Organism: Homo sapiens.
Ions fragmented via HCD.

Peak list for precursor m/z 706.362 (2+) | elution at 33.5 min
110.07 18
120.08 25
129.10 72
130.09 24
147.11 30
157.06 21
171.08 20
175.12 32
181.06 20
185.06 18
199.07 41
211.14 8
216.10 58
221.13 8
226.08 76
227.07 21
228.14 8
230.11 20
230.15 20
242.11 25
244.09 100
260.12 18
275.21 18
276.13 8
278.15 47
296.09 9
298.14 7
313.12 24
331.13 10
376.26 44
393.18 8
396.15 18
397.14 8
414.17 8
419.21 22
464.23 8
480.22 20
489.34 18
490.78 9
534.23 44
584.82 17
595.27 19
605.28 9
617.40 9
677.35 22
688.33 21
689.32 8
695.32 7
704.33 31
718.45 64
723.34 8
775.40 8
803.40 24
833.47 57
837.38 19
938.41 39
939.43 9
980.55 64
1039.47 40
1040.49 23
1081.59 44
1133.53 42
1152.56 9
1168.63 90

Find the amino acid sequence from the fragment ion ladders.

The 2+ precursor at m/z 706.362 corresponds to a neutral mass of 1410.709 Da.

y series, C-terminal residue first, counted from water plus a proton (19.018):
y1 147.11: +128.09 = K
y2 275.21: +128.10 = K
y3 376.26: +101.05 = T
y4 489.34: +113.08 = L/I
y5 617.40: +128.06 = Q
y6 718.45: +101.05 = T
y7 833.47: +115.02 = D
y8 980.55: +147.08 = F
y9 1081.59: +101.04 = T
y10 1168.63: +87.04 = S
The gap from the last y ion to the whole peptide (MH+) is 243.09, which corresponds to perhaps D + Q, or E + N, or G + W (order unknown)

b ladder (N-terminus first), start = proton (1.007):
b2 244.09: +243.08 = perhaps D + Q, or E + N, or G + W (order unknown)
b3 331.13: +87.04 = S

Putting the steps together: (243.08 Da)STFDTQLTKK. This is not a full sequence. L = Leu or Ile.

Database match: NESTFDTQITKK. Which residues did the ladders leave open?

243.08: NE, 243.086 by calculation
The peptide's calculated mass is 1410.699 Da.

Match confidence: 0.99
Fragment annotation: y1 at 147.11 | y2 at 275.21 | y3 at 376.26 | y4 at 489.34 | y5 at 617.40 | y6 at 718.45 | y7 at 833.47 | y8 at 980.55 | y8++ at 490.78 | y9 at 1081.59 | y10 at 1168.63 | y10++ at 584.82 | b2 at 244.09 | b3 at 331.13 | y1-H2O at 129.10 | y1-NH3 at 130.09 | b2-H2O at 226.08 | b2-NH3 at 227.07 | b3-H2O at 313.12 | b4-H2O at 414.17 | a2 at 216.10 | int. TQ at 230.11 | int. TK at 230.15 | imm. F at 120.08